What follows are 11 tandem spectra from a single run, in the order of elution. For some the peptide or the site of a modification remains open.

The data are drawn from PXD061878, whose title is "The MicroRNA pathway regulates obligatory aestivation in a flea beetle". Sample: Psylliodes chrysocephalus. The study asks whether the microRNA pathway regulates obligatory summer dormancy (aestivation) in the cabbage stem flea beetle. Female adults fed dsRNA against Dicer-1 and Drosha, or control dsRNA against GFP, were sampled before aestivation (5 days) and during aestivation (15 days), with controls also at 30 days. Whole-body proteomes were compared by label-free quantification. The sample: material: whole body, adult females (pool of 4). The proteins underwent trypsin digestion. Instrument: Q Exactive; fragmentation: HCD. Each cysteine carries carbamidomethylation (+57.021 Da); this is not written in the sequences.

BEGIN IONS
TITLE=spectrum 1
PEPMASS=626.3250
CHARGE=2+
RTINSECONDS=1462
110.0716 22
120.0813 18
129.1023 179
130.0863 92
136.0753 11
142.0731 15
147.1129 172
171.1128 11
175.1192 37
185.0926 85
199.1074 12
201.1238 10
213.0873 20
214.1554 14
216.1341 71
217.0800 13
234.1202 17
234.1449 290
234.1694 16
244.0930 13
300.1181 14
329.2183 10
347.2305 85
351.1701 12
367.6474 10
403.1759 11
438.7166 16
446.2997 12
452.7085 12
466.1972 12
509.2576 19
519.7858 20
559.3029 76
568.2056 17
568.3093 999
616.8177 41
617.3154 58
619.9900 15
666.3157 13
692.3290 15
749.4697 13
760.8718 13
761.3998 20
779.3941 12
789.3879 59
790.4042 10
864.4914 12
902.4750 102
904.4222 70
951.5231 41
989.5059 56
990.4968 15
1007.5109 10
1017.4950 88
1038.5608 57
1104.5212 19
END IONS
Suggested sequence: DPSSDRFVLSK with an M+1 precursor - 0.99
Modifications: none
Annotated peaks: 147.1129: y1, 234.1449: y2, 347.2305: y3, 446.2997: y4, 749.4697: y6, 864.4914: y7, 951.5231: y8, 1038.5608: y9, 519.7858: y9(2+), 568.3093: y10(2+), 213.0873: b2, 300.1181: b3, 403.1759: b7(2+), 904.4222: b8, 452.7085: b8(2+), 1017.4950: b9, 509.2576: b9(2+), 1104.5212: b10, 129.1023: y1-H2O, 130.0863: y1-NH3, 216.1341: y2-H2O, 329.2183: y3-H2O, 559.3029: y10-H2O(2+), 185.0926: a2, 989.5059: a9, 616.8177: prec-H2O(2+), 617.3154: prec-NH3(2+), 201.1238: internal LS, 120.0813: immonium F

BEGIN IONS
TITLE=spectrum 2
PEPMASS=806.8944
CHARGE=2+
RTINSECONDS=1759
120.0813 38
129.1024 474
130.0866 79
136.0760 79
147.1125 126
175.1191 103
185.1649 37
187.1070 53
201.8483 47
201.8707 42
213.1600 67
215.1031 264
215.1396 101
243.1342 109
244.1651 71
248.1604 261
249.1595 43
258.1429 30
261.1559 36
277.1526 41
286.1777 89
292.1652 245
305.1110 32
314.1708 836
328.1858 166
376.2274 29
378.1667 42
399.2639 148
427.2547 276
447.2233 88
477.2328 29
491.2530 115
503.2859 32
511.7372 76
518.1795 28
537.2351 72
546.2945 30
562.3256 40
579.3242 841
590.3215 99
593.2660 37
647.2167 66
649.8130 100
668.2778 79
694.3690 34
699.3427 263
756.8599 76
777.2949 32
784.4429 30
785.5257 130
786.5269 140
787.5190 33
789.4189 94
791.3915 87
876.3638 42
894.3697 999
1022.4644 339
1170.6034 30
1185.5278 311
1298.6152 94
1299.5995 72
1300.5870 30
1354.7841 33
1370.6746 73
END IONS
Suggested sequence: VDVLYKPEMCETK with an M+1 precursor - 0.99
Modifications: only the fixed ones; Protein: peptidylprolyl isomerase (PSYICH_LOCUS13181, A0A9P0D1L7); Taxon: Psylliodes chrysocephalus
Annotated peaks: 147.1125: y1, 248.1604: y2, 537.2351: y4, 668.2778: y5, 894.3697: y7, 1022.4644: y8, 511.7372: y8(2+), 1185.5278: y9, 593.2660: y9(2+), 1298.6152: y10, 649.8130: y10(2+), 699.3427: y11(2+), 756.8599: y12(2+), 215.1031: b2, 314.1708: b3, 427.2547: b4, 590.3215: b5, 129.1024: y1-H2O, 130.0866: y1-NH3, 876.3638: y7-H2O, 187.1070: a2, 286.1777: a3, 562.3256: a5, 185.1649: internal VL-CO, 213.1600: internal VL, 249.1595: internal LY-CO, 277.1526: internal LY, 292.1652: internal YK, 328.1858: internal DVL, 491.2530: internal DVLY, 647.2167: internal PEMCE, 136.0760: immonium Y

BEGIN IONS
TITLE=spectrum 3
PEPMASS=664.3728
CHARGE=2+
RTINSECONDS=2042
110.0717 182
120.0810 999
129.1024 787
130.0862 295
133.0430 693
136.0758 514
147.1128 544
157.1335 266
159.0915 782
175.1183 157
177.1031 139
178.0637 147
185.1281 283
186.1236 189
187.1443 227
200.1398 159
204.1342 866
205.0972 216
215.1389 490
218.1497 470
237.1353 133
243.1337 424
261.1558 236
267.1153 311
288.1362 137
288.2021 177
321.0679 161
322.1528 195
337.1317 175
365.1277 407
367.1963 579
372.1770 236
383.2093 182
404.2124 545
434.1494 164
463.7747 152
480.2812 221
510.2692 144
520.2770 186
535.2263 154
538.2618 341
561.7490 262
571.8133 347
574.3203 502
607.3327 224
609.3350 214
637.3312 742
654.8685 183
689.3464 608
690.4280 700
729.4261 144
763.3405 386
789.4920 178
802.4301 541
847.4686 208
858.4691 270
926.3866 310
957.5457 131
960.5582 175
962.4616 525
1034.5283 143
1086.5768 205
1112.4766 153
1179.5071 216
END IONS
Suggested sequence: LATDHVPILYGK with an M+1 precursor - 0.99
Modifications: none; Protein: glutamine--fructose-6-phosphate transaminase (isomerizing) (PSYICH_LOCUS6960, A0A9P0CR96); Taxon: Psylliodes chrysocephalus
Annotated peaks: 147.1128: y1, 204.1342: y2, 367.1963: y3, 480.2812: y4, 789.4920: y7, 463.7747: y8(2+), 571.8133: y10(2+), 607.3327: y11(2+), 185.1281: b2, 538.2618: b5, 637.3312: b6, 847.4686: b8, 960.5582: b9, 129.1024: y1-H2O, 130.0862: y1-NH3, 186.1236: y2-H2O, 157.1335: a2, 510.2692: a5, 609.3350: a6, 654.8685: prec-H2O(2+), 110.0717: immonium H, 136.0758: immonium Y

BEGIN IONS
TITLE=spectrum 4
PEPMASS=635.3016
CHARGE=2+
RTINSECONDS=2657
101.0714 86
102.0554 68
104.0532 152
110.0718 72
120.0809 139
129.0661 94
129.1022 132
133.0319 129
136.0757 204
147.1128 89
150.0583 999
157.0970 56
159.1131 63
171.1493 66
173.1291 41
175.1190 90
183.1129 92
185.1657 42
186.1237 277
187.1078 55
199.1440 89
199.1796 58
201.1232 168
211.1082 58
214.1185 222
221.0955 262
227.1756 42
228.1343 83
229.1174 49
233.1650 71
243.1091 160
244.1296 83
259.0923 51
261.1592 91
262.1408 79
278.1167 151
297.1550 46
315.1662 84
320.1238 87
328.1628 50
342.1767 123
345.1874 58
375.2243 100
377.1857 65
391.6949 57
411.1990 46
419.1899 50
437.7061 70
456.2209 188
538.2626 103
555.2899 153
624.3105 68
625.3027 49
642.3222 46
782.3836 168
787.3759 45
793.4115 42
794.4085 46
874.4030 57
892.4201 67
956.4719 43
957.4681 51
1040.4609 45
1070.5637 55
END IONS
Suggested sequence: EVEEPFTFDR with an M+1 precursor - 0.55
Annotated peaks: 175.1190: y1, 538.2626: y4, 782.3836: y6, 391.6949: y6(2+), 456.2209: y7(2+), 1040.4609: y8, 229.1174: b2, 211.1082: b2-H2O, 102.0554: a1, 201.1232: a2, 120.0809: immonium F

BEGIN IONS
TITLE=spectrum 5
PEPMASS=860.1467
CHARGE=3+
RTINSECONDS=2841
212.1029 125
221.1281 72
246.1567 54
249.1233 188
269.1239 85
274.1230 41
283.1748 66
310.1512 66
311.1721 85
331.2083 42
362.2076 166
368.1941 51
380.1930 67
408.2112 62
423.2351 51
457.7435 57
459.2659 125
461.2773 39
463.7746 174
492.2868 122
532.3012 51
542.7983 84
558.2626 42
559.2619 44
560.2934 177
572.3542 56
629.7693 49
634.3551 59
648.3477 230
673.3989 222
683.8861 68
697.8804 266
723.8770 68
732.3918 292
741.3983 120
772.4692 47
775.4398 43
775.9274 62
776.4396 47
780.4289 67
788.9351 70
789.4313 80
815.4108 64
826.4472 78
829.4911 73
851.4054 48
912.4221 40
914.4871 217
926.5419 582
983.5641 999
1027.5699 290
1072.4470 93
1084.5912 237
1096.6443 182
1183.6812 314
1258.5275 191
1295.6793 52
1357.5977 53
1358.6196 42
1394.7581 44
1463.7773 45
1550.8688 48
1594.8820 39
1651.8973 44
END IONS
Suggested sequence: TAHIHPSAVLGPNVSIGPGVTIGAGVR with an M+1 precursor - 0.99
Modifications: none; Protein: Nucleotidyl transferase domain-containing protein (PSYICH_LOCUS555, A0A9P0CJM1); Taxon: Psylliodes chrysocephalus
Annotated peaks: 331.2083: y3, 459.2659: y5, 572.3542: y6, 673.3989: y7, 772.4692: y8, 829.4911: y9, 926.5419: y10, 463.7746: y10(2+), 983.5641: y11, 492.2868: y11(2+), 1096.6443: y12, 1183.6812: y13, 1550.8688: y17, 775.9274: y17(2+), 310.1512: b3, 423.2351: b4, 560.2934: b5, 815.4108: b8, 408.2112: b8(2+), 914.4871: b9, 457.7435: b9(2+), 1027.5699: b10, 1084.5912: b11, 542.7983: b11(2+), 1295.6793: b13, 648.3477: b13(2+), 1394.7581: b14, 697.8804: b14(2+), 741.3983: b15(2+), 1594.8820: b16, 1651.8973: b17, 826.4472: b17(2+), 1463.7773: b15-H2O, 732.3918: b15-H2O(2+), 788.9351: b16-H2O(2+), 789.4313: b16-NH3(2+), 532.3012: a5, 212.1029: internal PN, 269.1239: internal GPN, 311.1721: internal PNV, 368.1941: internal GPNV

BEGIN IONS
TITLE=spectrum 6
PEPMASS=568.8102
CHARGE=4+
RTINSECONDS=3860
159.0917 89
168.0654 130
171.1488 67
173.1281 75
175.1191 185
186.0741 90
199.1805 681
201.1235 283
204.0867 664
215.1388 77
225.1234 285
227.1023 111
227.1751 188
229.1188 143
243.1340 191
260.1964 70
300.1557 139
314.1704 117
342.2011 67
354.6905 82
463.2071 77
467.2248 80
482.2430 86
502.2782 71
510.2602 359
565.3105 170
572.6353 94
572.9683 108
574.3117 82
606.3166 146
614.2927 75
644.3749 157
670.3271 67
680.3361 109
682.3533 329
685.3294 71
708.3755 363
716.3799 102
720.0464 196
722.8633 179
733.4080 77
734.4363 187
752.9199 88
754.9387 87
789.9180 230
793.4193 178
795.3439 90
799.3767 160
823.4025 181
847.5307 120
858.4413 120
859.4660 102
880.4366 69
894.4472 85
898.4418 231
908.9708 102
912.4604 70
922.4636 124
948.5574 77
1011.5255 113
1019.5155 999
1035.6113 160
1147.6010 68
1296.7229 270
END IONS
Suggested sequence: LLDITHFANVKPELDNYLR with an M+1 precursor - 0.99
Modifications: none; Protein: PID domain-containing protein (PSYICH_LOCUS6145, A0A9P0CLB6); Taxon: Psylliodes chrysocephalus
Annotated peaks: 175.1191: y1, 565.3105: y4, 680.3361: y5, 793.4193: y6, 922.4636: y7, 1019.5155: y8, 510.2602: y8(2+), 1147.6010: y9, 574.3117: y9(2+), 716.3799: y12(2+), 789.9180: y13(2+), 858.4413: y14(2+), 572.6353: y14(3+), 908.9708: y15(2+), 606.3166: y15(3+), 682.3533: y17(3+), 720.0464: y18(3+), 227.1751: b2, 342.2011: b3, 199.1805: a2, 201.1235: internal LD-CO, 215.1388: internal IT, 225.1234: internal EL-H2O, 227.1023: internal PE, 229.1188: internal LD, 243.1340: internal EL, 467.2248: internal DITH, 572.9683: y14(3+) isotope

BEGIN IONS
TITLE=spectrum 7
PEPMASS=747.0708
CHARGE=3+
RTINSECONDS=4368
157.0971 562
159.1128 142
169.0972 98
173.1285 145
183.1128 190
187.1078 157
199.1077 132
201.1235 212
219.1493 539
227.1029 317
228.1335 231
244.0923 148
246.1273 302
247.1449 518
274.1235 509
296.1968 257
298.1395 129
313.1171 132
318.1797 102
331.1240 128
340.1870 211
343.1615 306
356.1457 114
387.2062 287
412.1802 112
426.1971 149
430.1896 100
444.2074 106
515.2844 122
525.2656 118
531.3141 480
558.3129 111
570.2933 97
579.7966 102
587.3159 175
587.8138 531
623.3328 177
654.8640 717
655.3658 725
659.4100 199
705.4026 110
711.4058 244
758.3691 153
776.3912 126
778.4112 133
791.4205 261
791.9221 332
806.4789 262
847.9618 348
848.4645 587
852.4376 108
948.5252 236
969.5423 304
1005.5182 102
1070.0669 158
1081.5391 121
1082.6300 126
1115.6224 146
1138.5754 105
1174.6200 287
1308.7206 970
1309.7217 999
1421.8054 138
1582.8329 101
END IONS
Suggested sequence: VGADSILCLPELYFKPSTVK with an M+2 precursor - 0.99
Modifications: only the fixed ones; Protein: N-acetylneuraminate lyase (PSYICH_LOCUS182, A0A9P0CFJ9); Taxon: Psylliodes chrysocephalus
Annotated peaks: 531.3141: y5, 659.4100: y6, 806.4789: y7, 969.5423: y8, 1082.6300: y9, 1308.7206: y11, 654.8640: y11(2+), 1421.8054: y12, 711.4058: y12(2+), 791.4205: y13(2+), 847.9618: y14(2+), 157.0971: b2, 228.1335: b3, 343.1615: b4, 430.1896: b5, 412.1802: b5-H2O, 525.2656: b6-H2O, 244.0923: internal GAD, 331.1240: internal GADS, 340.1870: internal LPE, 387.2062: internal ILC, 778.4112: internal PELYFK, 655.3658: y11(2+) isotope, 791.9221: y13(2+) isotope, 848.4645: y14(2+) isotope, 1309.7217: y11 isotope

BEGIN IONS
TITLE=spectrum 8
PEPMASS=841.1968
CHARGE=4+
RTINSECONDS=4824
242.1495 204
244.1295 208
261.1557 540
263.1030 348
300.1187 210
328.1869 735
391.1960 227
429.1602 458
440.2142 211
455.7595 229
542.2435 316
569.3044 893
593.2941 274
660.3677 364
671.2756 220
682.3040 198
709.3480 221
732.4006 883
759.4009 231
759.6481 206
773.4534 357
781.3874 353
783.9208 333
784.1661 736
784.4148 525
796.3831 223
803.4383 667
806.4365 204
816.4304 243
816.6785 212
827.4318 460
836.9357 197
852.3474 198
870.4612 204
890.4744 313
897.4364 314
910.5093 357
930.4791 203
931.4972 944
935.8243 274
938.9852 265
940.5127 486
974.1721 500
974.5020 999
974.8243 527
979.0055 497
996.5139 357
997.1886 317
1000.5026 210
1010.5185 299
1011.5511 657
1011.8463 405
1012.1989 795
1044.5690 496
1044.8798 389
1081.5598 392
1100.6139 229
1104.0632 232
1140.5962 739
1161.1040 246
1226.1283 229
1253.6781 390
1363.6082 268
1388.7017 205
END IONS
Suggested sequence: VEVLDSVDKLESVAHQLNTEIMHLTNAINK with an M+1 precursor - 0.90
Modifications: none; Protein: Biopterin-dependent aromatic amino acid hydroxylase family profile domain-containing protein (PSYICH_LOCUS10180, A0A9P0D298); Taxon: Psylliodes chrysocephalus
Annotated peaks: 261.1557: y2, 660.3677: y6, 773.4534: y7, 910.5093: y8, 455.7595: y8(2+), 806.4365: y14(2+), 870.4612: y15(2+), 938.9852: y16(2+), 974.5020: y17(2+), 935.8243: y25(3+), 974.1721: y26(3+), 1044.8798: y28(3+), 328.1869: b3, 1104.0632: b20(2+), 1226.1283: b22(2+), 996.5139: b27(3+), 244.1295: y2-NH3, 569.3044: y10-NH3(2+), 930.4791: y16-NH3(2+)

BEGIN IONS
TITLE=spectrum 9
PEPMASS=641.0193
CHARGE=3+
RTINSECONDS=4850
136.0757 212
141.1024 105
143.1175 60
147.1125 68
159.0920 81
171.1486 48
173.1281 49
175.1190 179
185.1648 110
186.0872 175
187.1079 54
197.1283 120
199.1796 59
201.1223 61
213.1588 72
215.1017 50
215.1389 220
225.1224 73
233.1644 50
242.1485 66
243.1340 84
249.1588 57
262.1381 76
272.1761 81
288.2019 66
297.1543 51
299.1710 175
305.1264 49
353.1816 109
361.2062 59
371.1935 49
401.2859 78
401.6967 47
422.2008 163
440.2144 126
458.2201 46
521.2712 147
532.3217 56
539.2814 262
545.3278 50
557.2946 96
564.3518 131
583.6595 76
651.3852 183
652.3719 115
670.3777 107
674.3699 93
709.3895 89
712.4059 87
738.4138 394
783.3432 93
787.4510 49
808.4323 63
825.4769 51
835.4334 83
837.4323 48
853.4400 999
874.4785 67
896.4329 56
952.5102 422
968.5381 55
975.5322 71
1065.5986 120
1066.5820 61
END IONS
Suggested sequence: EIQSVLGQLVDSSYLIR with an M+1 precursor - 0.99
Modifications: none; Protein: E3 UFM1-protein ligase 1 homolog (PSYICH_LOCUS14566, A0A9P0GMH9); Taxon: Psylliodes chrysocephalus
Annotated peaks: 175.1190: y1, 288.2019: y2, 401.2859: y3, 564.3518: y4, 651.3852: y5, 738.4138: y6, 853.4400: y7, 952.5102: y8, 1065.5986: y9, 243.1340: b2, 371.1935: b3, 458.2201: b4, 557.2946: b5, 670.3777: b6, 968.5381: b9, 835.4334: y7-H2O, 225.1224: b2-H2O, 353.1816: b3-H2O, 440.2144: b4-H2O, 539.2814: b5-H2O, 652.3719: b6-H2O, 709.3895: b7-H2O, 215.1389: a2, 185.1648: internal VL-CO, 186.0872: internal GQ, 187.1079: internal SV, 213.1588: internal VL, 215.1017: internal VD, 242.1485: internal IQ, 299.1710: internal LGQ, 136.0757: immonium Y

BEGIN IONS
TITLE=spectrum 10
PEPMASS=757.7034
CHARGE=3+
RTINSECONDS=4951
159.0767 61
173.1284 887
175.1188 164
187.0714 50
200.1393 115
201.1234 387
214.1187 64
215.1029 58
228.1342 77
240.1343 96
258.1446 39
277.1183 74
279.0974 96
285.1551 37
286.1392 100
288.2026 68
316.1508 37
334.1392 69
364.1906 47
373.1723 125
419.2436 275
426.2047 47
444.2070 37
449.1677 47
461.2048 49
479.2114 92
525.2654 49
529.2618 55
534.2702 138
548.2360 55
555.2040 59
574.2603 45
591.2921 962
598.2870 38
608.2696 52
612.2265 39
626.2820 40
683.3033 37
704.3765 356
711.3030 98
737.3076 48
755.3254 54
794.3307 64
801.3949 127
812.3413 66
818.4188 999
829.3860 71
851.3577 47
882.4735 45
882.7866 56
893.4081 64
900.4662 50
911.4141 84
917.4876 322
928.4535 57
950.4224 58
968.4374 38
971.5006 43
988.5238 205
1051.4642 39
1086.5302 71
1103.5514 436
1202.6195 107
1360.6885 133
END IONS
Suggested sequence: SIYDFEGVGTVDAVNLGDMLR - 0.99
Modifications: none; Protein: Myosin light chain alkali (PSYICH_LOCUS12988, A0A9P0GK47); Taxon: Psylliodes chrysocephalus
Annotated peaks: 175.1188: y1, 288.2026: y2, 419.2436: y3, 534.2702: y4, 591.2921: y5, 704.3765: y6, 818.4188: y7, 917.4876: y8, 988.5238: y9, 1103.5514: y10, 1202.6195: y11, 1360.6885: y13, 201.1234: b2, 364.1906: b3, 479.2114: b4, 626.2820: b5, 755.3254: b6, 812.3413: b7, 911.4141: b8, 968.4374: b9, 574.2603: y5-NH3, 801.3949: y7-NH3, 900.4662: y8-NH3, 971.5006: y9-NH3, 1086.5302: y10-NH3, 461.2048: b4-H2O, 608.2696: b5-H2O, 737.3076: b6-H2O, 794.3307: b7-H2O, 893.4081: b8-H2O, 950.4224: b9-H2O, 1051.4642: b10-H2O, 173.1284: a2, 598.2870: a5, 159.0767: internal GT, 187.0714: internal EG, 200.1393: internal NL-CO, 214.1187: internal VN, 215.1029: internal VD, 228.1342: internal NL, 240.1343: internal VGT-H2O, 258.1446: internal VGT, 277.1183: internal FE, 279.0974: internal YD, 285.1551: internal AVN, 286.1392: internal EGV, 316.1508: internal TVD, 334.1392: internal FEG, 373.1723: internal GTVD, 449.1677: internal DFEG

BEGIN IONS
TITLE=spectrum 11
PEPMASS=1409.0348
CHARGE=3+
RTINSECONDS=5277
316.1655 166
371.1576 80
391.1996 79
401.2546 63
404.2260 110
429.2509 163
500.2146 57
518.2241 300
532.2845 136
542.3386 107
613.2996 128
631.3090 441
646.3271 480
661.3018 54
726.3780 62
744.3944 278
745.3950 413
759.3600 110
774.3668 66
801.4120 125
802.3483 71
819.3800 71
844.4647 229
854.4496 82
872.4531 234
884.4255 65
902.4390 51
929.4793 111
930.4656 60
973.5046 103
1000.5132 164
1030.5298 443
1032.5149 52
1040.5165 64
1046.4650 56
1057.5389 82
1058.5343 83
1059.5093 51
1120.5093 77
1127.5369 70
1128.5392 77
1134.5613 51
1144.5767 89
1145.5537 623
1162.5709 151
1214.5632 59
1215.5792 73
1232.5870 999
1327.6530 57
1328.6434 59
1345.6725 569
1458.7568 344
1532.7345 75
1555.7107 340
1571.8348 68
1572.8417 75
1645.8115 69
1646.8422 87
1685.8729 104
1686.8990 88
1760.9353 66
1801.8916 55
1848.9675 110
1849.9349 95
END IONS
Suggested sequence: SDPAFIIGAGAGPNTYIGVNCEGIYNLLLSN[+0.9840]GEVVNQQTR with an M+2 precursor - 0.90
Modifications: deamidation on N31; Protein: DUF1907 domain-containing protein (PSYICH_LOCUS12050, A0A9P0D0Y3); Taxon: Psylliodes chrysocephalus
Annotated peaks: 404.2260: y3, 532.2845: y4, 646.3271: y5, 745.3950: y6, 844.4647: y7, 973.5046: y8, 1030.5298: y9, 1145.5537: y10, 1232.5870: y11, 1345.6725: y12, 1458.7568: y13, 1571.8348: y14, 1685.8729: y15, 1848.9675: y16, 371.1576: b4, 518.2241: b5, 631.3090: b6, 744.3944: b7, 801.4120: b8, 872.4531: b9, 929.4793: b10, 1000.5132: b11, 1057.5389: b12, 1532.7345: b16, 1645.8115: b17, 1127.5369: y10-H2O, 1128.5392: y10-NH3, 1214.5632: y11-H2O, 1327.6530: y12-H2O, 1328.6434: y12-NH3, 500.2146: b5-H2O, 613.2996: b6-H2O, 726.3780: b7-H2O, 854.4496: b9-H2O, 316.1655: internal PAF, 391.1996: internal IYN, 429.2509: internal PAFI, 1058.5343: b12 isotope, 1572.8417: y14 isotope